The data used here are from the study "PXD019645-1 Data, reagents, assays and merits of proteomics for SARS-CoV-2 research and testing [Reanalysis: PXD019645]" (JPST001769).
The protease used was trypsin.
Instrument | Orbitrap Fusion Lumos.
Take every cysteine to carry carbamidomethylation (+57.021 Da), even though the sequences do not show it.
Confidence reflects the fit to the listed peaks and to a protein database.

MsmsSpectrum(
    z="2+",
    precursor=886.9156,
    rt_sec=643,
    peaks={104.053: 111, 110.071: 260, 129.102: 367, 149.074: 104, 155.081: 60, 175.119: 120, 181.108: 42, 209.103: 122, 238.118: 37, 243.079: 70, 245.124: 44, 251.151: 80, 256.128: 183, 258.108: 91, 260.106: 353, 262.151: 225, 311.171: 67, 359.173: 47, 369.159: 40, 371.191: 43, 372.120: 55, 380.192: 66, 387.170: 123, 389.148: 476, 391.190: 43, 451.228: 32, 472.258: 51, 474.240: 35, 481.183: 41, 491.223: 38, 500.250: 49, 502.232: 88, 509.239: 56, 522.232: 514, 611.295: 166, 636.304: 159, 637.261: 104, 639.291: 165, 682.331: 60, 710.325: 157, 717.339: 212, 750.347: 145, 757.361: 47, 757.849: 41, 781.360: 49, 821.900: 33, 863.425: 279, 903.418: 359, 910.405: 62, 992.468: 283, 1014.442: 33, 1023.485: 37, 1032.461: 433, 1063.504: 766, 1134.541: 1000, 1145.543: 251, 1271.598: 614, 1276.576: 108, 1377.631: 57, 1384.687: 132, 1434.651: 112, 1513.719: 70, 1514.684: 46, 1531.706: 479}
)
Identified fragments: 175.119: y1 +R, 262.151: y2 +S, 391.190: y3 +E, 522.232: y4 +M, 637.261: y5 +D, 750.347: y6 +L, 863.425: y7 +I, 992.468: y8 +E, 1063.504: y9 +A, 1134.541: y10 +A, 1271.598: y11 +H, 636.304: y11^2, 1384.687: y12 +L, 1513.719: y13 +E, 757.361: y13^2, 260.106: b2 +MQ, 389.148: b3 +E, 502.232: b4 +L, 639.291: b5 +H, 710.325: b6 +A, 781.360: b7 +A, 910.405: b8 +E, 1023.485: b9 +I, 245.124: y2-17, 243.079: b2-17, 372.120: b3-17, 474.240: a4, 611.295: a5, 682.331: a6, 181.108: int HA-28, 209.103: int HA, 251.151: int LH, 258.108: int QE, 371.191: int QEL, 380.192: int ELH, 451.228: int ELHA, 104.053: Imm-M, 110.071: Imm-H
Candidate: MQELHAAEILDMESR (99%)
Elemental formula: C73H121N21O26S2
Precursor mass error: -3.8 ppm
Intensity explained: 68%
Bond coverage: 13 of 14
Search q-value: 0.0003